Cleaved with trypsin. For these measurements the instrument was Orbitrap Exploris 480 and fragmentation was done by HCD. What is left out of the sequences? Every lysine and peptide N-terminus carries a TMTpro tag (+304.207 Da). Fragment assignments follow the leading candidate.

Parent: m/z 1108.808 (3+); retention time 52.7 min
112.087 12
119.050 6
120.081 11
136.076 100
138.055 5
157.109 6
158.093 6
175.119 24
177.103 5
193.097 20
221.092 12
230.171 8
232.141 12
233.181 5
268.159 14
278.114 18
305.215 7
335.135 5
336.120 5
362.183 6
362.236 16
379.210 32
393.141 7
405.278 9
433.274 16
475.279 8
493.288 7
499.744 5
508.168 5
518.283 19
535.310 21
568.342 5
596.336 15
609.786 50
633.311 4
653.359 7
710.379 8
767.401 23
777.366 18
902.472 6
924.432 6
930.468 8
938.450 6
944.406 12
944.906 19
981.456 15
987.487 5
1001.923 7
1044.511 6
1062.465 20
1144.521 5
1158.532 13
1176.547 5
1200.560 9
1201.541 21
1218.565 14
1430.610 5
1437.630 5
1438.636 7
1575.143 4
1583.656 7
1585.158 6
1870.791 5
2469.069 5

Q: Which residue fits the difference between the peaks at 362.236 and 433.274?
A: The two peaks differ by 71.038; this matches alanine (A), residue mass 71.037.

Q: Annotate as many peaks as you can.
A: 175.119 -> y1 +R, 232.141 -> y2 +G, 379.210 -> y3 +F, 535.310 -> y4 +R, 268.159 -> y4(2+), 499.744 -> y9(2+), 1218.565 -> y11 +GY, 609.786 -> y11(2+), 944.406 -> y17(2+), 1001.923 -> y18(2+) +D, 362.236 -> b1 +G, 433.274 -> b2 +A, 596.336 -> b3 +Y, 653.359 -> b4 +G, 710.379 -> b5 +G, 767.401 -> b6 +G, 930.468 -> b7 +Y, 987.487 -> b8 +G, 1044.511 -> b9 +G, 1437.630 -> b12 +YDD, 157.109 -> y1-18, 158.093 -> y1-17, 362.183 -> y3-17, 518.283 -> y4-17, 633.311 -> y5-17, 777.366 -> y7-17, 924.432 -> y8-17, 981.456 -> y9-17, 1144.521 -> y10-17, 1200.560 -> y11-18, 1201.541 -> y11-17, 1430.610 -> y13-17, 1870.791 -> y17-17, 405.278 -> a2, 568.342 -> a3, 902.472 -> a7, 193.097 -> int. YG-28, 221.092 -> int. YG, 278.114 -> int. YN, 335.135 -> int. GYN, 336.120 -> int. GYD, 393.141 -> int. YND, 112.087 -> R-17 immonium, 120.081 -> F immonium, 136.076 -> Y immonium, 305.215 -> tag ion, 944.906 -> y17(2+) iso1, 1438.636 -> b12 iso1

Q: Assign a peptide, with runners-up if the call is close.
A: GAYGGGYGGYDDYGGYNDGYGFGSDRFGR (prob. 0.99)

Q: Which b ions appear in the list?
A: b1, b2, b3, b4, b5, b6, b7, b8, b9 and b12.

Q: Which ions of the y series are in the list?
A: y1, y2, y3, y4, y9, y11, y17 and y18.

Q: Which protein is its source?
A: Heterogeneous nuclear ribonucleoprotein H2 (HNRNPH2, P55795), residues 234 to 262.

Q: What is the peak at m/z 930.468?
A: m/z 930.468 is b7: the first 7 residues (GAYGGGY), charge 1+.